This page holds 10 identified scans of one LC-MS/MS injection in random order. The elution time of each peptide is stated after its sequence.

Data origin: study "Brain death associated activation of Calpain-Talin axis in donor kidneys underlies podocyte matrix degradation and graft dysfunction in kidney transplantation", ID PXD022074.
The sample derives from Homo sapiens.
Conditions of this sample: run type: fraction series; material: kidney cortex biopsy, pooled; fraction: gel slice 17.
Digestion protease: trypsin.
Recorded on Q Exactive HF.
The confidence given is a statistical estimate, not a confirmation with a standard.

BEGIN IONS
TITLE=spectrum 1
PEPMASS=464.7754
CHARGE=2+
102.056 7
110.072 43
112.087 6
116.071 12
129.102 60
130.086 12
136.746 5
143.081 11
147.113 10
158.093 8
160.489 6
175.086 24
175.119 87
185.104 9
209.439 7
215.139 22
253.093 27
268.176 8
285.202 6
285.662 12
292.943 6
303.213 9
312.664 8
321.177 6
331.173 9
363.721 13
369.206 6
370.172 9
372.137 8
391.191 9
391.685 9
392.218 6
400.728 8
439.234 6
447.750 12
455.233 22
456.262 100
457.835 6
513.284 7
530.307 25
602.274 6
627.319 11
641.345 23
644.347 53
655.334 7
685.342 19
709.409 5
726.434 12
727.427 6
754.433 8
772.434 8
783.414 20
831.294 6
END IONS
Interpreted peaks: y1 +R 175.119 | y4 +NQI 530.307 | y5 +N 644.347 | y6++ +R 400.728 | b2 +KR 285.202 | b4 +NN 513.284 | b5 +Q 641.345 | b5++ 321.177 | b6 +I 754.433 | y1-NH3 158.093 | y5-NH3 627.319 | y6-NH3 783.414 | y6-NH3++ 392.218 | b2-NH3 268.176 | b5-NH3++ 312.664 | b6-NH3++ 369.206 | a6 726.434 | p-NH3++ 456.262 | imm R-NH3 112.087
First choice: KRNNQIR, probability 99%
Recorded at 17.9 min

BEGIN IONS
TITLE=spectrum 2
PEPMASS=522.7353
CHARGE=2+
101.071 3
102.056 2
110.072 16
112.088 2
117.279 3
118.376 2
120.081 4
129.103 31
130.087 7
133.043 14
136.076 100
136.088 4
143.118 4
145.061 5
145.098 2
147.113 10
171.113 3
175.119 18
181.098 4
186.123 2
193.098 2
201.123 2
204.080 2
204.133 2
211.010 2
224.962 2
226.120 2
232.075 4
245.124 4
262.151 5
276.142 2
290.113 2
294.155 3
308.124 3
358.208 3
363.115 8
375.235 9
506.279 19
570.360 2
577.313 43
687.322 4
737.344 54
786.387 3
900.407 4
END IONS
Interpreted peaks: y1 +R 175.119 | y2 +S 262.151 | y3 +I 375.235 | y4 +M 506.279 | y5 +A 577.313 | y6 +C[Carbamidomethyl] 737.344 | y7 +Y 900.407 | b2 +SG 145.061 | b3 +Y 308.124 | y2-NH3 245.124 | y3-NH3 358.208 | b3-H2O 290.113 | int. IS 201.123 | int. C[Carbamidomethyl]A-CO 204.080 | int. C[Carbamidomethyl]A 232.075 | int. C[Carbamidomethyl]AM 363.115 | imm R-NH3 112.088 | imm C(cam) 133.043 | imm Y 136.076
First choice: SGYC[Carbamidomethyl]AMISR, probability 99%
Recorded at 35.5 min

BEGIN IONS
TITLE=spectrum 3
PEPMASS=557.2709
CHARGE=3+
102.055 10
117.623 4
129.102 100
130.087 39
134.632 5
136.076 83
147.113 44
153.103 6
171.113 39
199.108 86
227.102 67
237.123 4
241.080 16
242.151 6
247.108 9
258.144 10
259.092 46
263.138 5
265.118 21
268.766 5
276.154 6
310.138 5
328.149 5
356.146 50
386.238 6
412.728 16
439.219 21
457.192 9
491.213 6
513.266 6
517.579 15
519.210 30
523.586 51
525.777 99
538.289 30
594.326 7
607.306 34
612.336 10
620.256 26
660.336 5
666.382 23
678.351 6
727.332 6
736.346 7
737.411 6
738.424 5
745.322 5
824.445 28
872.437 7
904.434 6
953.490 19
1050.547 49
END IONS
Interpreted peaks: y1 +K 147.113 | y2 +E 276.154 | y3 +Y 439.219 | y4 +V 538.289 | y5 +K 666.382 | y6 +A 737.411 | y7 +S 824.445 | y7++ 412.728 | y8 +E 953.490 | y9 +P 1050.547 | y9++ 525.777 | y10++ +Y 607.306 | y12++ +EE 736.346 | y13+++ +P 523.586 | b2 +TP 199.108 | b3 +E 328.149 | b4 +E 457.192 | b5 +Y 620.256 | y1-H2O 129.102 | y1-NH3 130.087 | y2-H2O 258.144 | b3-H2O 310.138 | a2 171.113 | int. PE 227.102 | int. EE-H2O 241.080 | int. EE 259.092 | int. VY 263.138 | int. PEE 356.146 | int. SAKV 386.238 | int. PESAK 513.266 | int. PEEY 519.210 | int. PESAKV 612.336 | imm E 102.055 | imm Y 136.076
First choice: TPEEYPESAKVYEK, probability 99%
Recorded at 32.0 min

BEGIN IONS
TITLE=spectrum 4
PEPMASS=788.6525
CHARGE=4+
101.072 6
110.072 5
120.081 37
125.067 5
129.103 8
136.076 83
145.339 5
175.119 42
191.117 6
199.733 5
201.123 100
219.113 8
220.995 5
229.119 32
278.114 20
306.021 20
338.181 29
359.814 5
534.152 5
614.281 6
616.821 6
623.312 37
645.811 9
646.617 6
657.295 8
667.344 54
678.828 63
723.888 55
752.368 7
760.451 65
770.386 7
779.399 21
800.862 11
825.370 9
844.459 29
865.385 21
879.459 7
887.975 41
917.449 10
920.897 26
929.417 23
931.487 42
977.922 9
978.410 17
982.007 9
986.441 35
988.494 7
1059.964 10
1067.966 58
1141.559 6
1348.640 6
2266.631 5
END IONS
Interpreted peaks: y1 +R 175.119 | y5++ 338.181 | y11++ 616.821 | y12++ +T 667.344 | y13++ +I 723.888 | y15++ +LQ 844.459 | y16++ +S 887.975 | y17++ +S 931.487 | y18++ +T 982.007 | b2 +FA 219.113 | b6 657.295 | b7 +I 770.386 | b8 +F 917.449 | b9 +A 988.494 | b12++ +SNT 645.811 | y14-NH3++ 779.399 | y16-NH3++ 879.459 | b7-H2O 752.368 | a2 191.117 | imm Q 101.072 | imm H 110.072 | imm F 120.081
First choice: FAAEHTIFASNTSSLQITSIANATTRQDR, probability 99%
Recorded at 54.0 min

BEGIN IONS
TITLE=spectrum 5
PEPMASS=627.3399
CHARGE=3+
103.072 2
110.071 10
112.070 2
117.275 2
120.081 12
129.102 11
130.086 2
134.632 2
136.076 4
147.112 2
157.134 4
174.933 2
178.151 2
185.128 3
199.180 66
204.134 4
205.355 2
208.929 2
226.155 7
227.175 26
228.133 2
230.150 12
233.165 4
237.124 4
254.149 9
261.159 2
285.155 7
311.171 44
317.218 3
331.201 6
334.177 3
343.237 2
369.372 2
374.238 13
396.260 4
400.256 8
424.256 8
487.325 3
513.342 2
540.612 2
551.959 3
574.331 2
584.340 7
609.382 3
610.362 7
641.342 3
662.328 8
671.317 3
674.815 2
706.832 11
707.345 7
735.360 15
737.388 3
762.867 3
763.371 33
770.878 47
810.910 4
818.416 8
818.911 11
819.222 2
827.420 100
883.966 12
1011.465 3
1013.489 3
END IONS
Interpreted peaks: y1 +K 147.112 | y3 +PS 331.201 | y5 +SR 574.331 | y6 +Y 737.388 | y8 +EF 1013.489 | y12++ 735.360 | y13++ +A 770.878 | y14++ +L 827.420 | y15++ +I 883.966 | b2 +LI 227.175 | y1-H2O 129.102 | y1-NH3 130.086 | y14-H2O++ 818.416 | y14-NH3++ 818.911 | a2 199.180 | int. LA-CO 157.134 | int. LA 185.128 | imm F 120.081 | imm Y 136.076
First choice: LILAANRDEFYSRPSK, probability 99%
Recorded at 38.8 min

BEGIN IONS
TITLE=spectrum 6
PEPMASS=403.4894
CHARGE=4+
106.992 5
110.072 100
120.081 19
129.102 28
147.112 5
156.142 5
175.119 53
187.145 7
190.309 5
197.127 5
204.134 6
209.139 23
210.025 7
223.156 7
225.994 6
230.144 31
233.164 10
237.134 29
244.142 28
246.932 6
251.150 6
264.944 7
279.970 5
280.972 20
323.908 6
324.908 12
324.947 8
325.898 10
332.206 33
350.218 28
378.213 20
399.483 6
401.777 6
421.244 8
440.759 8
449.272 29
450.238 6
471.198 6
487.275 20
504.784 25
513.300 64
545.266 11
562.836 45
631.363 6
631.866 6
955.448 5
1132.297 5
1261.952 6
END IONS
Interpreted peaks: y1 +R 175.119 | y7++ 449.272 | y8++ +Q 513.300 | y9++ +V 562.836 | y10++ +H 631.363 | y10+++ 421.244 | b2 +HV 237.134 | b3 +L 350.218 | b4 +H 487.275 | b4++ 244.142 | y7-NH3++ 440.759 | y8-NH3++ 504.784 | b3-H2O 332.206 | a2 209.139 | int. LH-CO 223.156 | int. LH 251.150 | imm H 110.072 | y10++ isotope 631.866
First choice: HVLHVQLNRPNKR, probability 99%
Recorded at 38.4 min

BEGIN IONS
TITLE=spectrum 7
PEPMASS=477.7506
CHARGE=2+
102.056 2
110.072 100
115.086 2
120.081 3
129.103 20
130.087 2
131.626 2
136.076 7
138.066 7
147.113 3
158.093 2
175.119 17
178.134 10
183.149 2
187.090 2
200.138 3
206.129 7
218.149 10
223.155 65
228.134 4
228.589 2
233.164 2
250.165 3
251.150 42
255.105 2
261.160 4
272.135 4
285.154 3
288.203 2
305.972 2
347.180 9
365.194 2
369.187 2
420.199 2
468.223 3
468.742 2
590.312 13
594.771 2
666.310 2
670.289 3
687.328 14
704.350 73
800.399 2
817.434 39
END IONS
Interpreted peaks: y1 +R 175.119 | y3 +MN 420.199 | y5 +LG 590.312 | y6 +N 704.350 | y7 +L 817.434 | b2 +HL 251.150 | b3 +N 365.194 | y1-NH3 158.093 | y2-NH3 272.135 | y6-NH3 687.328 | y7-NH3 800.399 | b3-H2O 347.180 | a2 223.155 | p-H2O++ 468.742 | int. LN-CO 200.138 | int. LN 228.134 | int. NLG 285.154 | imm H 110.072
First choice: HLNLGMNR, probability 99%
Recorded at 30.1 min

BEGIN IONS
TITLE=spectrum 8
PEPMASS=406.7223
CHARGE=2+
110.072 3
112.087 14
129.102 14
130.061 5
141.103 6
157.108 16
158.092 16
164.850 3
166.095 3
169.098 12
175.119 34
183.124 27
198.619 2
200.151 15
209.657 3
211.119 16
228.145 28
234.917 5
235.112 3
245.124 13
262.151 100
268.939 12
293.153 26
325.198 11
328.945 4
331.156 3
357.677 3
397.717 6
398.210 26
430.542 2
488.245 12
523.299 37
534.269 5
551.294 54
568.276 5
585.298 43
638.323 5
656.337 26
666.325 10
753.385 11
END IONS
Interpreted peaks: y1 +R 175.119 | y2 +S 262.151 | y4 +PE 488.245 | y5 +P 585.298 | y5++ 293.153 | y6 +A 656.337 | b2 +RA 228.145 | b3 +P 325.198 | b5 +PE 551.294 | b6 +S 638.323 | y1-H2O 157.108 | y1-NH3 158.092 | y2-NH3 245.124 | y5-NH3 568.276 | b2-NH3 211.119 | b5-NH3 534.269 | a2 200.151 | a5 523.299 | p-H2O++ 397.717 | p-NH3++ 398.210 | int. AP-CO 141.103 | int. AP 169.098 | imm R-NH3 112.087
First choice: RAPPESR, probability 99%
Recorded at 17.9 min

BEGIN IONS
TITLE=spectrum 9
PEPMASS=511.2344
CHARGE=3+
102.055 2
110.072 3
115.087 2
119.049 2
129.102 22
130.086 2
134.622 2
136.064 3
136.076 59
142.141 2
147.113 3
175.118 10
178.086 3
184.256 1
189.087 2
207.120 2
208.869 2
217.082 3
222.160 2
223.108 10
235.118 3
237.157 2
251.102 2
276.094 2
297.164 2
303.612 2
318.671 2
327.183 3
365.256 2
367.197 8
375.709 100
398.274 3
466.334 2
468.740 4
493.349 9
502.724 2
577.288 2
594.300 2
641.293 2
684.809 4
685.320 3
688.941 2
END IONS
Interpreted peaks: y1 +R 175.118 | y5++ 327.183 | y6++ +P 375.709 | y8++ +AD 468.740 | y11++ +ETD 641.293 | y12++ +S 684.809 | b2 +YS 251.102 | y5-NH3++ 318.671 | y6-NH3++ 367.197 | a2 223.108 | int. SE-CO 189.087 | int. SE 217.082 | int. PH 235.118 | imm E 102.055 | imm H 110.072 | imm Y 136.076
First choice: YSETDADPHNARR, probability 99%
Recorded at 21.7 min

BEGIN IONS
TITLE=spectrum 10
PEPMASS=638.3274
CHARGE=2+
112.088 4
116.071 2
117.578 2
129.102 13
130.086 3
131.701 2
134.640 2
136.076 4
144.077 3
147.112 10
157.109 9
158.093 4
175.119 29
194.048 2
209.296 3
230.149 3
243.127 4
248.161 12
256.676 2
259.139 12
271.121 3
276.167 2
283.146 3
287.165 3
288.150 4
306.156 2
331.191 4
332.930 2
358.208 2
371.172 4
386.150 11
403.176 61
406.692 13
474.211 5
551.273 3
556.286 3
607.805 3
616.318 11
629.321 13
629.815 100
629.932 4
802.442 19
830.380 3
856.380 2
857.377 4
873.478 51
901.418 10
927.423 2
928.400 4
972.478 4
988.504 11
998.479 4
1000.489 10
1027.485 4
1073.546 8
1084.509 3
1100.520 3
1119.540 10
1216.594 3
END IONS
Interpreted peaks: y1 +R 175.119 | y2 +T 276.167 | y8 802.442 | y9 +A 873.478 | y10 +D 988.504 | y11 +M 1119.540 | b2 +RM 288.150 | b3 +D 403.176 | b4 +A 474.211 | b8 830.380 | b9 +A 901.418 | b10 +V 1000.489 | b11++ +T 551.273 | y1-H2O 157.109 | y1-NH3 158.093 | y2-NH3 259.139 | y3-NH3 358.208 | b2-NH3 271.121 | b3-NH3 386.150 | b7-H2O++ 371.172 | b8-H2O++ 406.692 | b11-NH3 1084.509 | p-H2O++ 629.321 | p-NH3++ 629.815 | imm R-NH3 112.088
First choice: RMDAPTSAAVTR, probability 99%
Recorded at 27.4 min